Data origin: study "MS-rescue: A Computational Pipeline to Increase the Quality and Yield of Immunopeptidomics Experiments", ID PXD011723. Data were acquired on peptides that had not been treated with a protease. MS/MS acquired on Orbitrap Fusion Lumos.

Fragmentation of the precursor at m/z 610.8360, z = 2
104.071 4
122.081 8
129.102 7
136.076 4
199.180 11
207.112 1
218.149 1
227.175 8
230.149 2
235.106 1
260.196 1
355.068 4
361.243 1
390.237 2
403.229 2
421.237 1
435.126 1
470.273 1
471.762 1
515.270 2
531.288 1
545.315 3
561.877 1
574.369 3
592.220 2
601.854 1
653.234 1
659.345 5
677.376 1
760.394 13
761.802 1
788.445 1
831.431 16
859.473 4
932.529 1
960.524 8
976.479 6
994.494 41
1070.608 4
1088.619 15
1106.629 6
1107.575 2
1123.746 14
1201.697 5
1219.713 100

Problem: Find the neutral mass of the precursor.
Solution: 1219.657 Da; that is (m/z − 1.00728) times 2.

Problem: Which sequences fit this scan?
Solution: LLYATQQGQAK
Reliability: secure
Other candidates: n/a

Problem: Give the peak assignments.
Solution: {"y2+": 218.15, "y4+": 403.23, "y5+": 531.29, "y6+": 659.35, "y7+": 760.39, "y8+": 831.43, "y9+": 994.49, "y10+": 1107.58, "b2+": 227.18, "b3+": 390.24, "y1-H2O+": 129.10, "y9-H2O+": 976.48, "a2+": 199.18, "Imm-Y": 136.08}

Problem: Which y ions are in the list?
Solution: y2, y4, y5, y6, y7, y8, y9 and y10.

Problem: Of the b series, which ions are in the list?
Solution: b2 and b3.

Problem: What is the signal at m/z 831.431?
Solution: What appears at m/z 831.431 is y8+, namely the last 8 residues (ATQQGQAK), charge 1+.

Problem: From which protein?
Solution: Methionine synthase reductase (MTRR, Q9UBK8), residues 6 to 16.